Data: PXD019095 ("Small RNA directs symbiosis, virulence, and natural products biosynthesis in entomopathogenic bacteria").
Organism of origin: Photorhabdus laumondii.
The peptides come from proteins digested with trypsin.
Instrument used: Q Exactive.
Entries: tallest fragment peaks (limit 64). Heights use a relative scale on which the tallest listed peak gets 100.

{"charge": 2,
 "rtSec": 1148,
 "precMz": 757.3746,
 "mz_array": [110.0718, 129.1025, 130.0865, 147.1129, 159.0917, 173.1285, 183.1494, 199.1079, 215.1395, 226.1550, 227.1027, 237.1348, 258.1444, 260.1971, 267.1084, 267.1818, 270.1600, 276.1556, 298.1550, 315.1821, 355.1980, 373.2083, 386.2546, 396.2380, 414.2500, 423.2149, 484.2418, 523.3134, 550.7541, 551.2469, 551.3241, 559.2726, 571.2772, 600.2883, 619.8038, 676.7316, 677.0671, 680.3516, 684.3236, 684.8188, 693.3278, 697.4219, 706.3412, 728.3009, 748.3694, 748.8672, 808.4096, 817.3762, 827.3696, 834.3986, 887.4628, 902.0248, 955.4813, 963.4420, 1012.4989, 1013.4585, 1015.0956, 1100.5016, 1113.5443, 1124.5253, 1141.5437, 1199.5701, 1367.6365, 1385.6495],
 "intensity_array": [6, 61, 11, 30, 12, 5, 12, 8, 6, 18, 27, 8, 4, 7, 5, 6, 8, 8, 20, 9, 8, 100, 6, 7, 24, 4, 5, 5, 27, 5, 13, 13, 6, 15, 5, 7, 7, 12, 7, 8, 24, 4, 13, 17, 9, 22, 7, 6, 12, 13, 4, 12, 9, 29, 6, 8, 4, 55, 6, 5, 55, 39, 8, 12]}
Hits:
1. KWVHEQFGEPEK, very high
PTMs: none
Precursor mass error: -1.0 ppm
Intensity explained: 83%
Bond coverage: 11 of 11
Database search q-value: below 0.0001
Organism: Photorhabdus laumondii
Observed mass: 1512.735 Da
Order taken from the database: none
Interpreted peaks: {"373.2083": "y3", "129.1025": "y1-H2O", "1141.5437": "b9", "1100.5016": "y9", "1199.5701": "y10", "147.1129": "y1", "963.4420": "y8", "227.1027": "int(EP)", "550.7541": "y9²⁺", "414.2500": "b3", "693.3278": "y11²⁺", "748.8672": "precursor-NH3²⁺", "298.1550": "b2-NH3", "600.2883": "y10²⁺", "706.3412": "y6", "834.3986": "y7", "559.2726": "y5", "680.3516": "b5", "159.0917": "imm W", "1385.6495": "y11", "130.0865": "y1-NH3", "315.1821": "b2", "955.4813": "b7", "748.3694": "precursor-H2O²⁺", "199.1079": "int(EP-CO)", "1367.6365": "b11", "355.1980": "y3-H2O", "684.8188": "y11-NH3²⁺", "237.1348": "int(VH)", "276.1556": "y2", "808.4096": "b6", "396.2380": "b3-H2O", "684.3236": "b11²⁺", "110.0718": "imm H", "1113.5443": "a9", "571.2772": "b9²⁺", "1012.4989": "b8", "386.2546": "a3", "817.3762": "y7-NH3", "1124.5253": "b9-NH3", "551.2469": "y9²⁺ M+1", "619.8038": "b10²⁺", "484.2418": "y4-H2O", "267.1084": "int(HE)", "423.2149": "int(WVH)", "258.1444": "y2-H2O"}